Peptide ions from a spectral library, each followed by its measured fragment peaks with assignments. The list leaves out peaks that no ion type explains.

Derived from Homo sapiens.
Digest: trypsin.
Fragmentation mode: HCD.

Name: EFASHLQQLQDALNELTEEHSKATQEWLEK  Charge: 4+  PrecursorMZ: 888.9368
101.071 828 Q immonium
102.056 228 a1
110.072 728 H immonium
120.081 872 F immonium
129.102 999 y1-H2O
130.086 254 y1-NH3
147.113 634 y1
159.091 446 W immonium
249.124 633 a2
258.145 220 y2-H2O
276.156 218 y2
277.118 250 b2
357.175 399 LQD internal
371.236 405 y3-H2O
389.239 425 y3
462.223 172 b8-H2O²⁺
554.234 408 b5-H2O
575.317 486 y4
649.311 422 b11²⁺
667.317 224 b6-H2O
685.332 526 b6
795.379 890 b7-H2O
813.390 700 b7
858.410 221 y14²⁺
914.951 586 y15²⁺
923.429 682 b8-H2O
941.444 893 b8
970.487 181 y16-H2O²⁺
1004.496 460 y8
1027.505 215 y17-H2O²⁺
1036.498 785 y17²⁺
1054.520 227 b9
1120.052 211 y19-NH3²⁺
1132.593 174 y9
1177.573 162 y20-NH3²⁺
Reliability: very strong

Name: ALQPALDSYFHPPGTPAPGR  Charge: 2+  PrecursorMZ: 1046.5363
110.072 12 H immonium
157.135 64 a2
169.098 21 PA internal
175.120 16 y1
185.130 64 b2
242.152 15 LQ internal
282.183 20 PAL internal
297.158 10 QPA internal
312.168 19 y3-NH3
313.190 67 b3
329.196 71 y3
397.211 113 PALD internal
410.244 13 b4
481.280 26 b5
484.244 11 PALDS internal
493.768 11 y10²⁺
497.287 123 y5
535.235 12 SYFH internal
594.368 29 b6
598.336 18 y6
647.306 16 PALDSY internal
655.357 28 y7
692.350 59 y13²⁺
709.391 20 b7
749.865 10 y14²⁺
752.410 114 y8
796.424 15 b8
806.413 23 y15²⁺
831.451 53 y9-H2O
849.464 999 y9
881.445 28 y17-H2O²⁺
890.451 336 y17²⁺
941.479 13 b9-H2O
945.475 35 y18-H2O²⁺
945.971 95 y18-NH3²⁺
954.482 28 y18²⁺
959.490 26 b9
986.524 154 y10
1037.541 55 prec-H2O²⁺
1038.037 83 prec-NH3²⁺
1106.561 38 b10
1133.595 87 y11
1215.625 72 a11
1225.615 12 b11-H2O
1226.599 21 b11-NH3
1243.620 243 b11
1296.659 34 y12
1340.671 22 b12
1383.693 91 y13
1498.718 75 y14
1595.803 18 b15
1611.813 29 y15
1682.844 17 y16
1763.882 26 b17
1779.895 129 y17
Reliability: very strong